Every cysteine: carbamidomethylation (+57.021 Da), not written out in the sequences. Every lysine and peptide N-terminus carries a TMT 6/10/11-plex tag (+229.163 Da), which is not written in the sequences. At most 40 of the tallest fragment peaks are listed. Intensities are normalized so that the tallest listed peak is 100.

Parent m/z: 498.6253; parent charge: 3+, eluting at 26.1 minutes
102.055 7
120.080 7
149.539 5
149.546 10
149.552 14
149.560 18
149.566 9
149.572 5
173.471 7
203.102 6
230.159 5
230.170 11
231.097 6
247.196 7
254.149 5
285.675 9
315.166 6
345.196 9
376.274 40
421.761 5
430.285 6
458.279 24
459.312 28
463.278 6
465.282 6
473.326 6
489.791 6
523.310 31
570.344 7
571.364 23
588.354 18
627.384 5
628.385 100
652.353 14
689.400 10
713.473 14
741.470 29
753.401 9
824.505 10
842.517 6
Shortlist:
1. DLLGLTEM[+15.9949]K, 0.99
Formula: C60[13C]8H118N12[15N]2O20S
Monoisotopic mass: 1492.8577 Da
Cleavages seen: 8 of 8
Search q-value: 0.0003
Protein: Exportin-1 C-terminal domain-containing protein (CTHT_0002400, G0RZB7)
Position in protein: 486-494
Species: Chaetomium thermophilum
Precursor neutral mass: 1492.854 Da
Residues the ladder does not order: none
Peak identities: 376.274 [y1], 523.310 [y2], 652.353 [y3], 753.401 [y4], 345.196 [b1], 458.279 [b2], 571.364 [b3], 628.385 [b4], 741.470 [b5], 842.517 [b6], 459.312 [y2-64], 588.354 [y3-64], 689.400 [y4-64], 824.505 [b6-18], 430.285 [a2], 713.473 [a5], 203.102 [int TE-28], 231.097 [int TE], 102.055 [Imm-E], 230.170 [whole tag]

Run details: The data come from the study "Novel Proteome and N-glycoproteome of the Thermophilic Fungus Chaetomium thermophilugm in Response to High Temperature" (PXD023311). Sample species: Thermochaetoides thermophila. Proteolysis was carried out with trypsin. The instrument was Q Exactive Plus, and the fragmentation method was HCD.